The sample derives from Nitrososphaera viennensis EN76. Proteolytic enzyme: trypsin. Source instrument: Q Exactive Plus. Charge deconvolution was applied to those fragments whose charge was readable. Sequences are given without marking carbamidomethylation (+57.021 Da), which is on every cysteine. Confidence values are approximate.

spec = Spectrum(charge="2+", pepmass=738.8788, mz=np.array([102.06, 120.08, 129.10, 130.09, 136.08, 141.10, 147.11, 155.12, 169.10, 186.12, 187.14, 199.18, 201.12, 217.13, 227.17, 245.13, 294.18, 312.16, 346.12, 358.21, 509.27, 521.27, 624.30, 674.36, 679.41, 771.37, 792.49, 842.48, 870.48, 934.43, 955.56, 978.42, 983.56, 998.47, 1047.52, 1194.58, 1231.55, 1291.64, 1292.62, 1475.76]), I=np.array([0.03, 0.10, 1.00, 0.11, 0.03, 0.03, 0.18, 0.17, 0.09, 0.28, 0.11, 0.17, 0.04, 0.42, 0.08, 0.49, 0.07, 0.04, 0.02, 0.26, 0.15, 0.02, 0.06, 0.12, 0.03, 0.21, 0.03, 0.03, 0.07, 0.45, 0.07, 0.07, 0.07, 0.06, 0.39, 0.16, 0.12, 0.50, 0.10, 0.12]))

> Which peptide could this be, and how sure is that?
  GKPFLYFDSQFK (prob. 0.99)

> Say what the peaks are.
m/z 120.08: immonium F
m/z 129.10: y1-H2O
m/z 130.09: y1-NH3
m/z 136.08: immonium Y
m/z 147.11: y1
m/z 169.10: b2-NH3
m/z 186.12: b2
m/z 217.13: int(PF-CO)
m/z 245.13: int(PF)
m/z 294.18: y2
m/z 358.21: int(PFL)
m/z 509.27: y4
m/z 624.30: y5
m/z 771.37: y6
m/z 934.43: y7
m/z 1047.52: y8
m/z 1194.58: y9
m/z 1291.64: y10